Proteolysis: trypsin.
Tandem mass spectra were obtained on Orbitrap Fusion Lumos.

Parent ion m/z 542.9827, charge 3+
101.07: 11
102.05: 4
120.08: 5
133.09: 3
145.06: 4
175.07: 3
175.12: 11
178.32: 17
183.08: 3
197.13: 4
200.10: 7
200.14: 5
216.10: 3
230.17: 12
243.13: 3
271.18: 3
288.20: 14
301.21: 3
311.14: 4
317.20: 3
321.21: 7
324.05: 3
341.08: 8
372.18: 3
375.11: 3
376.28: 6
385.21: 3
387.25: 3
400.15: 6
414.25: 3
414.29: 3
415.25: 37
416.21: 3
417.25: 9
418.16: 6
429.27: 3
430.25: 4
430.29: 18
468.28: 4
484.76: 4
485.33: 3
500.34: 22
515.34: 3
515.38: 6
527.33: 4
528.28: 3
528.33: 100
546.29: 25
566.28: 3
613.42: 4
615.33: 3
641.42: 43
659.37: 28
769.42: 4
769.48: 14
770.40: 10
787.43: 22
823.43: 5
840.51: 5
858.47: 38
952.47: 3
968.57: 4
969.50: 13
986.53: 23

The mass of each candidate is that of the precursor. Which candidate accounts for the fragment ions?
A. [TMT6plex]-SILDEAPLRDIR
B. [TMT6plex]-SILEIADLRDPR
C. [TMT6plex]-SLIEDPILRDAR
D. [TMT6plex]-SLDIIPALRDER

A - [TMT6plex]-SILDEAPLRDIR.

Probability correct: 95%
What each peak is:
m/z 175.12: y1
m/z 288.20: y2
m/z 769.48: y6
m/z 840.51: y7
m/z 317.20: b1
m/z 430.29: b2
m/z 787.43: b5
m/z 858.47: b6
m/z 271.18: y2-NH3
m/z 385.21: y3-H2O
m/z 769.42: b5-H2O
m/z 515.38: a3
m/z 102.05: E immonium
m/z 230.17: intact tag